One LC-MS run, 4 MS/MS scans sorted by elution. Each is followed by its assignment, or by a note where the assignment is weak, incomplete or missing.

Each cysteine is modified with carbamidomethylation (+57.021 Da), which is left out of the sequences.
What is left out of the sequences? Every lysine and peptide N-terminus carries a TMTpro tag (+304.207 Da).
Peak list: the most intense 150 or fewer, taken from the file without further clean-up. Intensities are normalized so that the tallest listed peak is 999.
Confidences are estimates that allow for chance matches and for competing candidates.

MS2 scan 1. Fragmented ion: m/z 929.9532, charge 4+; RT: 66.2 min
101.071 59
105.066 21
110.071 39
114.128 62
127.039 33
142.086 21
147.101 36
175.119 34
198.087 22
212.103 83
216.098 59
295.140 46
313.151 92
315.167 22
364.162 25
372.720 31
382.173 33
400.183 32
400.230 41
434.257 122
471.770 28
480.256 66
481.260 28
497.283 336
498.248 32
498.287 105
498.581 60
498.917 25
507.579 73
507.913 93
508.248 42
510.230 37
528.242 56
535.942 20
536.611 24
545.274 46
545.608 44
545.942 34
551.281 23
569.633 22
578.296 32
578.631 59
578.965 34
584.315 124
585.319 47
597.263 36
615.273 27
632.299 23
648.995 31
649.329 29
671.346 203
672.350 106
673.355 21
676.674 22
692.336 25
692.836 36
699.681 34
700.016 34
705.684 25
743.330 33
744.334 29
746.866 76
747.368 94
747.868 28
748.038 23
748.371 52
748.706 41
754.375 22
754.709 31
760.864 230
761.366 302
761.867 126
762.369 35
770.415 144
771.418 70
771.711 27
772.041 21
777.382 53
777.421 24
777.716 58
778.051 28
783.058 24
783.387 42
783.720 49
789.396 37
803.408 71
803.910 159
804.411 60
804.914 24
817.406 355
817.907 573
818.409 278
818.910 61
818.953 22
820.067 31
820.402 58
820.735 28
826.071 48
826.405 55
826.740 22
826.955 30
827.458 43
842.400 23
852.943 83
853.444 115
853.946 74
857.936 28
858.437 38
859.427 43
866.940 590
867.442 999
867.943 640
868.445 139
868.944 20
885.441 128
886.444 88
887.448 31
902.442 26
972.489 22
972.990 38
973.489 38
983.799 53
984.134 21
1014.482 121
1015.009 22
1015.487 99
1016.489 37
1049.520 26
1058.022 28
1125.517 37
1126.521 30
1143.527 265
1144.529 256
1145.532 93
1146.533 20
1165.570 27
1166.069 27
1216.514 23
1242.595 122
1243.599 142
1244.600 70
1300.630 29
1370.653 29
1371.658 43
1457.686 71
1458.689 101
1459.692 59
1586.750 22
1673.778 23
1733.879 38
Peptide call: EPGRPTPTY(+79.97)HLVPNTSQSQVEEDVSSPPQR
Conf.: very high, 99%
Molecular formula: C150[13C]7H248N43[15N]2O57P
Calculated monoisotopic mass: 3715.7804 Da
Source protein: Y+L amino acid transporter 2 (SLC7A6, Q92536)
Peak assignments:
Imm-Q 101.07
Imm-H 110.07
y1 175.12
internal NT-H2O 198.09
internal PN 212.10
internal NT 216.10
internal PNT-H2O 295.14
internal PNT 313.15
internal SQV 315.17
b4 2+ 372.72
internal PNTS 400.18
y3 400.23
b1 434.26
b6 2+ 471.77
y4-NH3 480.26
y4-NH3 M+1 481.26
y4 497.28
y4 M+1 498.29
b10 3+ 507.58
b10 3+ M+1 507.91
b10 3+ M+2 508.25
internal PNTSQ 528.24
b11 3+ 545.27
b11 3+ M+1 545.61
b11 3+ M+2 545.94
b12 3+ 578.30
b12 3+ M+1 578.63
b12 3+ M+2 578.97
y5 584.32
y5 M+1 585.32
internal PNTSQS 615.27
y6 671.35
y6 M+1 672.35
y6 M+2 673.36
b9 2+ 692.34
b9 2+ M+1 692.84
b10 2+ 760.86
b10 2+ M+1 761.37
b10 2+ M+2 761.87
b10 2+ M+3 762.37
y7 770.42
y7 M+1 771.42
b18 3+ 783.06
b18 3+ M+1 783.39
b18 3+ M+2 783.72
b11 2+ 817.41
b11 2+ M+1 817.91
b11 2+ M+2 818.41
b11 2+ M+3 818.91
b12-H2O 2+ 857.94
b12-H2O 2+ M+1 858.44
b12 2+ 866.94
b12 2+ M+1 867.44
b12 2+ M+2 867.94
b12 2+ M+3 868.45
y8 885.44
y8 M+1 886.44
y8 M+2 887.45
b14 2+ 972.49
b14 2+ M+1 972.99
b14 2+ M+2 973.49
y9 1014.48
y9 M+1 1015.49
y9 M+2 1016.49
b16-NH3 2+ 1058.02
y10-H2O 1125.52
y10-H2O M+1 1126.52
y10 1143.53
y10 M+1 1144.53
y10 M+2 1145.53
y10 M+3 1146.53
b18-NH3 2+ 1165.57
b18-NH3 2+ M+1 1166.07
y11 1242.60
y11 M+1 1243.60
y11 M+2 1244.60
y12 1370.65
y12 M+1 1371.66
y13 1457.69
y13 M+1 1458.69
y13 M+2 1459.69

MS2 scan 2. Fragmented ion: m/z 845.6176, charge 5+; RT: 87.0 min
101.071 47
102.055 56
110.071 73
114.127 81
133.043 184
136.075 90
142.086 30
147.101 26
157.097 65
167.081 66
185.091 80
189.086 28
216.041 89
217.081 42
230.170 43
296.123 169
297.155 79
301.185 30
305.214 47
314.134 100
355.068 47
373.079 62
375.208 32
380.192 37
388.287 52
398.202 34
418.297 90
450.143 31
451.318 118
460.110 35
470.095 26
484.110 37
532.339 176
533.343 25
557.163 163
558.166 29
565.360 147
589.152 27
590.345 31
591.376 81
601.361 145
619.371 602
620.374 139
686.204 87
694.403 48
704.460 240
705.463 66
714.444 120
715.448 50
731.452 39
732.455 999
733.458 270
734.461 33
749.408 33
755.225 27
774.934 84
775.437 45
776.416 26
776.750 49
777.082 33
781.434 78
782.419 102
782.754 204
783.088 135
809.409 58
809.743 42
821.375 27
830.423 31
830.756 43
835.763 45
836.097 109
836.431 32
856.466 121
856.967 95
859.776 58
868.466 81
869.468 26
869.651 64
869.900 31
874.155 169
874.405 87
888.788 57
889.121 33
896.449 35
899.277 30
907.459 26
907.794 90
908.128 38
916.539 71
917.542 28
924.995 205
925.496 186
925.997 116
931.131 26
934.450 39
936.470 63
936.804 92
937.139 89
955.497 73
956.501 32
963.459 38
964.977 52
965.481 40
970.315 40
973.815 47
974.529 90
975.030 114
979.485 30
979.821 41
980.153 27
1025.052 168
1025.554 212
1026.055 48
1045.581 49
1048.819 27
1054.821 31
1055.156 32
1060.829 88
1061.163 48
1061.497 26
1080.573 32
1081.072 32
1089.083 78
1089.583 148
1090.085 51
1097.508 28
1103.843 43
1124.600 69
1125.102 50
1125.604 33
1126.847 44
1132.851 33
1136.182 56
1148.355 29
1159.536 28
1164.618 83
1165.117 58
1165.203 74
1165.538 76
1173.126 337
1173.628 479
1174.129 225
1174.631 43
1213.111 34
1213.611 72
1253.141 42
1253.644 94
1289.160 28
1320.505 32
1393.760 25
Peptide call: LNSLPSEY(+79.97)ESGSACPAQTVHYRPINLSSSENK
Conf.: moderate, 75%
Other candidates: LNSLPSEYES(+79.97)GSACPAQTVHYRPINLSSSENK (very low, 10%); LNSLPSEYESGS(+79.97)ACPAQTVHYRPINLSSSENK (very low, 10%)
The peaks do not settle the modification site.
Source protein: Pleckstrin homology domain-containing family A member 5 (PLEKHA5, Q9HAU0)
Peak assignments, taking the likeliest candidate:
Imm-Q 101.07
Imm-E 102.06
Imm-H 110.07
Imm-C(cam) 133.04
Imm-Y 136.08
internal PS-CO 157.10
internal PS-H2O 167.08
internal PS 185.09
internal SE-CO 189.09
Imm-Y(ph) 216.04
internal SE 217.08
internal PSE-H2O 296.12
internal PAQ 297.16
intact tag 305.21
internal PSE 314.13
internal EY(+79.97)-H2O 355.07
internal EY(+79.97) 373.08
internal PAQT 398.20
b1 418.30
y1 451.32
internal SEY(+79.97) 460.11
b2 532.34
b2 M+1 533.34
internal PSEY(+79.97) 557.16
internal PSEY(+79.97) M+1 558.17
y2 565.36
internal SEY(+79.97)E 589.15
a3 591.38
b3-H2O 601.36
b3 619.37
b3 M+1 620.37
internal PSEY(+79.97)E 686.20
y3 694.40
a4 704.46
a4 M+1 705.46
b4-H2O 714.44
b4-H2O M+1 715.45
b4 732.46
b4 M+1 733.46
b4 M+2 734.46
y11 2+ 774.93
y11 2+ M+1 775.44
y4 781.43
y18 3+ 782.42
y18 3+ M+1 782.75
y18 3+ M+2 783.09
y19 3+ 835.76
y19 3+ M+1 836.10
y19 3+ M+2 836.43
y12 2+ 856.47
y12 2+ M+1 856.97
y5 868.47
y5 M+1 869.47
y22 3+ 907.46
b6 916.54
b6 M+1 917.54
y13 2+ 925.00
y13 2+ M+1 925.50
y13 2+ M+2 926.00
y23 3+ 936.47
y23 3+ M+1 936.80
y23 3+ M+2 937.14
y6 955.50
y6 M+1 956.50
y14 2+ 974.53
y14 2+ M+1 975.03
y24 3+ 979.49
y24 3+ M+1 979.82
y24 3+ M+2 980.15
y15 2+ 1025.05
y15 2+ M+1 1025.55
y15 2+ M+2 1026.06
b7 1045.58
y16-NH3 2+ 1080.57
y16-NH3 2+ M+1 1081.07
y16 2+ 1089.08
y16 2+ M+1 1089.58
y16 2+ M+2 1090.09
y17 2+ 1124.60
y17 2+ M+1 1125.10
y17 2+ M+2 1125.60
y8-H2O 1164.62
y18 2+ 1173.13
y18 2+ M+1 1173.63
y18 2+ M+2 1174.13
y18 2+ M+3 1174.63
y19 2+ 1253.14
y19 2+ M+1 1253.64

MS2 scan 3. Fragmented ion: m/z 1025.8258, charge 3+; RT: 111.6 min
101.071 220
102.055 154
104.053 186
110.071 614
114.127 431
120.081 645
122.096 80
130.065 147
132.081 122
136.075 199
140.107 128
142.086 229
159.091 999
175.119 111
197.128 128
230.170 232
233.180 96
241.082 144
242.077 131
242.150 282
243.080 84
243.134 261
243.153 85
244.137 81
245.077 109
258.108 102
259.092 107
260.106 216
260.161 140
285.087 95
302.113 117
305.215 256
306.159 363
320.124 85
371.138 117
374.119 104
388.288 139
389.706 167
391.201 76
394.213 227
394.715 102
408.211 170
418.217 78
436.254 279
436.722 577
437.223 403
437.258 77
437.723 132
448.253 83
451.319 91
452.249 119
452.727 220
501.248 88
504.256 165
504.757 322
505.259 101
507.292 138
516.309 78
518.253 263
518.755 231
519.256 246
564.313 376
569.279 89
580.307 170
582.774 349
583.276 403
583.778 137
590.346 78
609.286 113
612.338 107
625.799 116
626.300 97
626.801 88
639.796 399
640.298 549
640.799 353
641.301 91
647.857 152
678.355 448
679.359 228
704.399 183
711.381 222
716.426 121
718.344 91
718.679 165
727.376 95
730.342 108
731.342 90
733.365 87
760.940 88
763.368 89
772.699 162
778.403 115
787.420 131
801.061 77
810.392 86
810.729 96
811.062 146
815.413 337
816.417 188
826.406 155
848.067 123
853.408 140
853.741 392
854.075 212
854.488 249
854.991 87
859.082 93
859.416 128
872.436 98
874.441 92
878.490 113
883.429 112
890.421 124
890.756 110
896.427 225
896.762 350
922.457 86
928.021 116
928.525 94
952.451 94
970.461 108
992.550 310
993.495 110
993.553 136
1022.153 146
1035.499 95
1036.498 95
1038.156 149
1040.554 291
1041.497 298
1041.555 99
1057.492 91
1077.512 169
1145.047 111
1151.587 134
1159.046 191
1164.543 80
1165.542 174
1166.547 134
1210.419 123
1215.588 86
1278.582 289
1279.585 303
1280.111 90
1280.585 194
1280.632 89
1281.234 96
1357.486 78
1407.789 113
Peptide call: MQNHGYENPTY(+79.97)KYLEQMQI
Conf.: moderate, 65%
Other candidates: MQNHGYENPTYKY(+79.97)LEQMQI (very low, 25%); MQNHGYENPT(+79.97)YKYLEQMQI (very low, 5%)
The peaks do not settle the modification site.
Source protein: Amyloid beta precursor like protein 2 (APLP2, Q06481)
Peak assignments, taking the likeliest candidate:
Imm-Q 101.07
Imm-E 102.06
Imm-M 104.05
Imm-H 110.07
Imm-Y 136.08
y2-H2O 242.15
y2-NH3 243.13
y2-H2O M+1 243.15
y2-NH3 M+1 244.14
y2 260.16
intact tag 305.22
y3 391.20
b4 2+ 408.21
b1 436.25
b5 2+ 436.72
b5 2+ M+1 437.22
b1 M+1 437.26
b5 2+ M+2 437.72
y4-H2O 501.25
b6 2+ 518.25
b6 2+ M+1 518.76
b6 2+ M+2 519.26
b2 564.31
b7 2+ 582.77
b7 2+ M+1 583.28
b7 2+ M+2 583.78
b8 2+ 639.80
b8 2+ M+1 640.30
b8 2+ M+2 640.80
b8 2+ M+3 641.30
b3 678.36
b3 M+1 679.36
a4 787.42
b4 815.41
b4 M+1 816.42
b5 872.44
internal PTY(+79.97)K 874.44
b6 1035.50
b6 M+1 1036.50
b7 1164.54
b8 1278.58
b8 M+1 1279.59
b8 M+2 1280.59

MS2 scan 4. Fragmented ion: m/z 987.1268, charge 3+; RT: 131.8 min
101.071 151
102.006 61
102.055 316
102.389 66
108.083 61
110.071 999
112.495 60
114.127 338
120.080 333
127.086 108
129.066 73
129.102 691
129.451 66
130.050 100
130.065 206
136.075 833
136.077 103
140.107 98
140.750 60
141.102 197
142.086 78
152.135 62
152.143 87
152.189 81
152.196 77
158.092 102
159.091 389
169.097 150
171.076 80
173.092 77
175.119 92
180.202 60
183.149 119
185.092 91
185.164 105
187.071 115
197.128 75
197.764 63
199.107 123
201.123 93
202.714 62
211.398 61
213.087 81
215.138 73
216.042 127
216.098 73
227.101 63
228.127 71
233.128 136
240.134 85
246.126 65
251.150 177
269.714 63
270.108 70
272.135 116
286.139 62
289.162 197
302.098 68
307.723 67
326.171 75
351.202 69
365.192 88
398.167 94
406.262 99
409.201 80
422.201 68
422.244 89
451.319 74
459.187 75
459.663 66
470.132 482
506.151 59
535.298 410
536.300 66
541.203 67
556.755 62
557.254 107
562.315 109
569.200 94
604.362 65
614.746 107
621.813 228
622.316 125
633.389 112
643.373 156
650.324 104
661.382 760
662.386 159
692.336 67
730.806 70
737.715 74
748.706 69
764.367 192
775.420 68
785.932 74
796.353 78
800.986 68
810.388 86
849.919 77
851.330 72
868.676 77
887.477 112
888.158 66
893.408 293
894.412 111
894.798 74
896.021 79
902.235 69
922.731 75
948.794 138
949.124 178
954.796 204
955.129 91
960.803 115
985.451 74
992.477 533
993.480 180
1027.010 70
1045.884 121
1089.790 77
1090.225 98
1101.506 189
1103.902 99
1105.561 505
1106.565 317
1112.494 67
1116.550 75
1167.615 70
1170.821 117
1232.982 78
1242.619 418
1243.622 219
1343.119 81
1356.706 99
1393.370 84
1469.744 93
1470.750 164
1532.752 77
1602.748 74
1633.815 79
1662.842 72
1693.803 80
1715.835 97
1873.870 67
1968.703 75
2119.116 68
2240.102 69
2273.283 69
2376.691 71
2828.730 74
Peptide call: TSS(+79.97)VPEY(+79.97)VYNLHLVENDFVGGR
Conf.: low, 60%
Other candidates: TS(+79.97)SVPEY(+79.97)VYNLHLVENDFVGGR (very low, 35%)
The peaks do not settle the modification site.
Source protein: Plakophilin-2 (PKP2, Q99959)
Peak assignments, taking the likeliest candidate:
Imm-E 102.06
Imm-H 110.07
Imm-F 120.08
Imm-Y 136.08
y1-NH3 158.09
y1 175.12
internal VP 197.13
internal PE-CO 199.11
Imm-Y(ph) 216.04
internal PE 227.10
internal LH 251.15
y3-NH3 272.14
y3 289.16
internal VPE 326.17
internal NLH 365.19
b1 406.26
internal PEY(+79.97) 470.13
y5 535.30
y5 M+1 536.30
b3-H3PO4 562.32
internal VPEY(+79.97) 569.20
y11 2+ 621.81
y11 2+ M+1 622.32
y6 650.32
b4-H3PO4 661.38
b4-H3PO4 M+1 662.39
y7 764.37
b6-H3PO4 887.48
y8 893.41
y8 M+1 894.41
b6 985.45
y9 992.48
y9 M+1 993.48
y10 1105.56
y10 M+1 1106.57
y11 1242.62
y11 M+1 1243.62
y13 1469.74
y13 M+1 1470.75

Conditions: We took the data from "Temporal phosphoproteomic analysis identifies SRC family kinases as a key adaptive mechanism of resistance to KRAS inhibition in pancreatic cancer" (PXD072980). The sample analysed here came from Homo sapiens. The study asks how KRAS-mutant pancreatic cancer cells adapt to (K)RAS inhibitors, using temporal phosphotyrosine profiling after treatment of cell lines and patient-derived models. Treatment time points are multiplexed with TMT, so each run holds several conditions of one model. Conditions of this sample: strain: Panc 04.03; material: pancreatic cancer cells. Proteolysis was carried out with trypsin. Spectra from Orbitrap Exploris 480, fragmentation method HCD.